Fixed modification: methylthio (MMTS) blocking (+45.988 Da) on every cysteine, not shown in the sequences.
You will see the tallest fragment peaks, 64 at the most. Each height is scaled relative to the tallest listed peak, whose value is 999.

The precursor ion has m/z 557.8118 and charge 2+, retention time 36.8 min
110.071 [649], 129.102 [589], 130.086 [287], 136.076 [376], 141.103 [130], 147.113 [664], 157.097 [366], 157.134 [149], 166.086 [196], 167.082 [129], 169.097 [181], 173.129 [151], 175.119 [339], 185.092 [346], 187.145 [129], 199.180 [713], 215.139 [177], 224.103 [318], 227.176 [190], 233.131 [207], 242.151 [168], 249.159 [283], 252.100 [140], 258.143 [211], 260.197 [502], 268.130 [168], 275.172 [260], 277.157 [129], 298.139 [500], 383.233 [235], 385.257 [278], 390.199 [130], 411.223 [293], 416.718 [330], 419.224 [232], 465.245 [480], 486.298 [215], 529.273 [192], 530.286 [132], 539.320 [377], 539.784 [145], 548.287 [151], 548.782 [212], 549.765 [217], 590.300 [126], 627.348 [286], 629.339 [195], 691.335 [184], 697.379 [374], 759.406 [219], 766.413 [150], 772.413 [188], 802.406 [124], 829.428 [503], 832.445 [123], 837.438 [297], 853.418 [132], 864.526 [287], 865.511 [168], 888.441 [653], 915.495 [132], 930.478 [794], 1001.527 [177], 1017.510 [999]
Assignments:
147.11: y1
275.17: y2
759.41: y6
888.44: y7
1001.53: y8
227.18: b2
129.10: y1-H2O
130.09: y1-NH3
258.14: y2-NH3
627.35: y5-H2O
199.18: a2
Top candidate: LLENEQLQK
Confidence: very strong
Competing matches: none
Chemical formula: C48H83N13O17; Error: +5.4 ppm; Matched intensity: 23%; Protein's organism: Rattus norvegicus

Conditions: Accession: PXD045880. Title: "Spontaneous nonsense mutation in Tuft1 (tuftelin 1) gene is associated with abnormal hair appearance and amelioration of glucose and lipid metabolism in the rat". Taxon: Rattus norvegicus. Recorded for this sample: strain: BXH6 recombinant inbred; material: liver; genotype: wild type. Protein digestion was performed with trypsin. MS/MS on Orbitrap Exploris 480, fragmentation by HCD.